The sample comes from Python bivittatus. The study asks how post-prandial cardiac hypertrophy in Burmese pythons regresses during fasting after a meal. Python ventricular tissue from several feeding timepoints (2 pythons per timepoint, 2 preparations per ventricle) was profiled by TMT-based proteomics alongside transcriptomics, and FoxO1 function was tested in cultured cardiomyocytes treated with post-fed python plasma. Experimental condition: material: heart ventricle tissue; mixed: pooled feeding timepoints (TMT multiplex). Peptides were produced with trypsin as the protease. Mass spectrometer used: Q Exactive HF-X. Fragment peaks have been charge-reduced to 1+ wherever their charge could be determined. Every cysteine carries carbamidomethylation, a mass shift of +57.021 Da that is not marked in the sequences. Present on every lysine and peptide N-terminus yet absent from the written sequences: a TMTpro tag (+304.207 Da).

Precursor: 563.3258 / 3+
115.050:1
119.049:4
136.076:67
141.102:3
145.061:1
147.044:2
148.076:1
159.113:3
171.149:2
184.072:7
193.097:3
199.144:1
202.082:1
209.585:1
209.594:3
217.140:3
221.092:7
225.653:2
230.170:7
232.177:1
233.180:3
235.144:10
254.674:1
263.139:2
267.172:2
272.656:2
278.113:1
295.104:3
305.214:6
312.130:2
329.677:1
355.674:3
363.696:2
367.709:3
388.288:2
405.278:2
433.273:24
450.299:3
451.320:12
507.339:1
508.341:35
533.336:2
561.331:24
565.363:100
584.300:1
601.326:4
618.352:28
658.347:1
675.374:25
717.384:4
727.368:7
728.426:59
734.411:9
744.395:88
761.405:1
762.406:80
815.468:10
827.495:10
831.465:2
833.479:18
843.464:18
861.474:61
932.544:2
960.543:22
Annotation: 451.320 (y1 +K) | 508.341 (y2 +G) | 254.674 (y2²⁺) | 565.363 (y3 +G) | 728.426 (y4 +Y) | 827.495 (y5 +V) | 433.273 (b1 +Q) | 561.331 (b2 +Q) | 618.352 (b3 +G) | 675.374 (b4 +G) | 762.406 (b5 +S) | 861.474 (b6 +V) | 960.543 (b7 +V) | 601.326 (b3-NH3) | 658.347 (b4-NH3) | 744.395 (b5-H2O) | 843.464 (b6-H2O) | 405.278 (a1) | 533.336 (a2) | 734.411 (a5) | 833.479 (a6) | 932.544 (a7) | 115.050 (int GG) | 145.061 (int GS) | 171.149 (int VV-CO) | 184.072 (int GGS-H2O) | 193.097 (int YG-CO) | 199.144 (int VV) | 202.082 (int GGS) | 221.092 (int YG) | 235.144 (int VY-CO) | 263.139 (int VY) | 278.113 (int YGG) | 136.076 (Imm-Y) | 305.214 (intact tag)
ID: QQGGSVVYGGK (secure, 99%)
Mods: only the fixed ones; Monoisotopic mass: 1686.9550 Da; Precursor error: +0.3 ppm; Intensity explained: 90%; Cleavages seen: 10 of 10; Order not fixed by the main ion series: none